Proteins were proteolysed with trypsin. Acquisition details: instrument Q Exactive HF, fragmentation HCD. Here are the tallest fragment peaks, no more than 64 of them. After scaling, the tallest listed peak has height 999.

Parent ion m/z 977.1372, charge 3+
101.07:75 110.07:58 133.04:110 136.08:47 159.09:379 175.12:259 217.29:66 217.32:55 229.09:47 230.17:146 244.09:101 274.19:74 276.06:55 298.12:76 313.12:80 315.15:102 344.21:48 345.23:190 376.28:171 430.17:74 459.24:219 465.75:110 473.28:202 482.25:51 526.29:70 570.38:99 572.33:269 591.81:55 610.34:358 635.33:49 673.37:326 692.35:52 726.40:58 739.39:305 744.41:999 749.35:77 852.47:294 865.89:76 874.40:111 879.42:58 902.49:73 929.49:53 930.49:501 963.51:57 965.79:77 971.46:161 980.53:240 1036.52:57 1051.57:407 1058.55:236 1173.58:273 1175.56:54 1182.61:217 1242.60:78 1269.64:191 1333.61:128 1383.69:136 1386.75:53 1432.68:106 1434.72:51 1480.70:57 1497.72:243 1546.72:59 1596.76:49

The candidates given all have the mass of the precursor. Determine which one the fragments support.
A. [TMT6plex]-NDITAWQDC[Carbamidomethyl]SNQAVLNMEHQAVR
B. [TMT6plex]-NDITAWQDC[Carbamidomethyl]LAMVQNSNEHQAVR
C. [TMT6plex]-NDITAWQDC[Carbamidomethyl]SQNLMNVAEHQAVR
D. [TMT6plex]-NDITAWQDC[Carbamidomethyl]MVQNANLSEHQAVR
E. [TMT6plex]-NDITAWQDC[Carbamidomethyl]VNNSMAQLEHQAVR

E, namely [TMT6plex]-NDITAWQDC[Carbamidomethyl]VNNSMAQLEHQAVR. The b and y ion matches total 15 for A, 15 for B, 15 for C, 15 for D and 28 for E.

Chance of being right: 99%
Interpreted peaks:
  744.41 b5
  930.49 b6
  1051.57 y9
  159.09 Imm-W
  610.34 y5
  673.37 b4
  739.39 y6
  852.47 y7
  1173.58 b8
  572.33 b3
  175.12 y1
  1497.72 y13
  980.53 y8
  1058.55 b7
  459.24 b2
  1182.61 y10
  473.28 y4
  1269.64 y11
  345.23 y3
  971.46 prec-NH3³⁺
  230.17 whole tag
  1383.69 y12
  1333.61 b9
  133.04 Imm-C(cam)
  1432.68 b10
  315.15 internal-WQ
  244.09 internal-QD
  101.07 Imm-Q
  274.19 y2
  430.17 internal-WQD
  902.49 a6
  526.29 y9²⁺
  1546.72 b11
  726.40 b5-H2O
  110.07 Imm-H
  1480.70 y13-NH3
  963.51 y8-NH3
  591.81 y10²⁺
  276.06 internal-DC[Carbamidomethyl]
  692.35 y12²⁺
  635.33 y11²⁺
  344.21 b1
  229.09 internal-NN